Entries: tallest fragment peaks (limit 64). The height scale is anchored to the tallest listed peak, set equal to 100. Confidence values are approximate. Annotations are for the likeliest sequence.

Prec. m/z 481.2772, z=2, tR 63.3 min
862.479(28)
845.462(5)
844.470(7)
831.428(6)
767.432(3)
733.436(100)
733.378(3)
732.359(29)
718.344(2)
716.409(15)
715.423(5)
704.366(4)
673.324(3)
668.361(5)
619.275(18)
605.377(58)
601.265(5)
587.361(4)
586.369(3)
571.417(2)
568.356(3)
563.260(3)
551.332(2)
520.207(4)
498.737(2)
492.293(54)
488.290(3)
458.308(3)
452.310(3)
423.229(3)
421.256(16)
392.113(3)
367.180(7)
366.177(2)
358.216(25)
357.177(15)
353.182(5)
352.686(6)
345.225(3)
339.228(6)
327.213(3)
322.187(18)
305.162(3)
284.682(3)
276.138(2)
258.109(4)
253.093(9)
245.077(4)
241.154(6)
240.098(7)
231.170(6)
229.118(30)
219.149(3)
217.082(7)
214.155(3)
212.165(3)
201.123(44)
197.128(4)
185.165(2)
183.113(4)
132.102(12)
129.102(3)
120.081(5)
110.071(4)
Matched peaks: 322.187 is y2; 421.256 is y3; 492.293 is y4; 605.377 is y5; 733.436 is y6; 862.479 is y7; 229.118 is b2; 357.177 is b3; 305.162 is y2-NH3; 716.409 is y6-NH3; 844.470 is y7-H2O; 423.229 is y7-NH3++; 201.123 is a2; 240.098 is internal EQ-H2O; 258.109 is internal EQ; 327.213 is internal AVR; 120.081 is immonium F
Proposed peptides:
#1 VEQLAVRF (0.99)
PTMs: none; Theoretical neutral mass: 960.5393 Da; Protein match: E3 SUMO-protein ligase RanBP2 (RANBP2, P49792); Species: Homo sapiens; Neutral mass: 960.540 Da
Likely also present: DEM(+15.99)KVLVL, 2+, precursor 481.77. Ions: 132.102 is y1; 231.170 is y2; 245.077 is b2; 392.113 is b3; 520.207 is b4; 571.417 is y5; 619.275 is b5; 732.359 is b6; 831.428 is b7

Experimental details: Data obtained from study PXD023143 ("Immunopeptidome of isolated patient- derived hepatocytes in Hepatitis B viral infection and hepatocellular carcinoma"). Organism: Homo sapiens. Conditions of this sample: extract: HLA-I bound peptides (immunoprecipitation). Digestion: none; peptides measured without protease treatment. The instrument was Orbitrap Fusion Lumos, and the fragmentation method was HCD.